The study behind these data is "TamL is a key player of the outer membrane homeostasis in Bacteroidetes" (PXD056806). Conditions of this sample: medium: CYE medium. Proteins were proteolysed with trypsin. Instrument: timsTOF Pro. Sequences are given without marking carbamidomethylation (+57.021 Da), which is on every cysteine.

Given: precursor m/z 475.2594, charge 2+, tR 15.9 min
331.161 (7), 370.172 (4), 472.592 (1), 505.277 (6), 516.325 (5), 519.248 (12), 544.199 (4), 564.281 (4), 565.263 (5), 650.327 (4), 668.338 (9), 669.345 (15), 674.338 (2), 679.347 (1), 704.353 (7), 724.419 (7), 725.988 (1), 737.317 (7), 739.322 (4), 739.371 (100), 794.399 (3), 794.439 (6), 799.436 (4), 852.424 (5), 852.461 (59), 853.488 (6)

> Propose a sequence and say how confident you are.
PLAYTQTR
How sure: 0.99

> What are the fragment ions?
int(TQT)	331.161
y4	505.277
y5-H2O	650.327
y5	668.338
b6	674.338
y6	739.371
y7	852.461

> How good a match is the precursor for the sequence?
Using the theoretical m/z of 475.2587, one obtains an error of +1.4 ppm.

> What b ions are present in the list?
b6.

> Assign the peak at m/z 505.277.
That's y4 at m/z 505.277, in other words the last 4 residues (TQTR), charge 1+.